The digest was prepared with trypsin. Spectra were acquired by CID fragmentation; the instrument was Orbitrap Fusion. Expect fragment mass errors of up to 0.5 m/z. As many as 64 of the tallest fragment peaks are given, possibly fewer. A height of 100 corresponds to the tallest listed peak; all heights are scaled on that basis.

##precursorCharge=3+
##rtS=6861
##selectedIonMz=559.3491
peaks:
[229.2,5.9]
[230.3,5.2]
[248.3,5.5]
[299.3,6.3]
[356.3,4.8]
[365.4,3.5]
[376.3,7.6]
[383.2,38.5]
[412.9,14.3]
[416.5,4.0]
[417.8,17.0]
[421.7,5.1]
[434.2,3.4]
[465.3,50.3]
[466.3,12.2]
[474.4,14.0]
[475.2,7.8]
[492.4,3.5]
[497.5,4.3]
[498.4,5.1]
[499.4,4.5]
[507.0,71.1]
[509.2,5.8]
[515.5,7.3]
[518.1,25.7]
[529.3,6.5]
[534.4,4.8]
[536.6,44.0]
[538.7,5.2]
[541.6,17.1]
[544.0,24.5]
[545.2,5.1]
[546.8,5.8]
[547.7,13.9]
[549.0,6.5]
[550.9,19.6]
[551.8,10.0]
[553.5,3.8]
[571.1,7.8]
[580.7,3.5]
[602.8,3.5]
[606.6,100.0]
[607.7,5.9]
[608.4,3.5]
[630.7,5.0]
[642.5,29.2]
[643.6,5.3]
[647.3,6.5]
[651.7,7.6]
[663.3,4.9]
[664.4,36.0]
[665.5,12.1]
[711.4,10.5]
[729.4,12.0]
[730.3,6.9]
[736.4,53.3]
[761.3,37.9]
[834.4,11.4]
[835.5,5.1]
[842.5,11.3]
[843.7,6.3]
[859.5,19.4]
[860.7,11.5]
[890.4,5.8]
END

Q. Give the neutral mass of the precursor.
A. The m/z less the proton mass (1.00728), all multiplied by 3, is 1675.025 Da.

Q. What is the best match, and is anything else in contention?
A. [+229.1629]-SVLISLK[+42.0106]QAPLVH
P(correct): 99%

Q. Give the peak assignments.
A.
383.2  y(10)(3+)
412.9  b(6)-H2O(2+)
417.8  y(7)(2+)
465.3  y(4)
466.3  y(4) iso1
474.4  y(8)(2+)
507.0  b(7)(2+)
518.1  y(9)(2+)
529.3  b(3)
606.6  b(9)(2+)
642.5  b(4)
643.6  b(4) iso1
664.4  y(6)
665.5  y(6) iso1
711.4  b(11)(2+) or b(5)-H2O
729.4  b(5)
730.3  b(5) iso1
761.3  b(12)(2+)
834.4  y(7)
835.5  y(7) iso1
842.5  b(6)

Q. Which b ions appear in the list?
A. b3, b4, b5, b6, b7, b9 and b12.

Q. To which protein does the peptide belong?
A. Clathrin light chain A (CLTA, P09496), residues 236 to 248.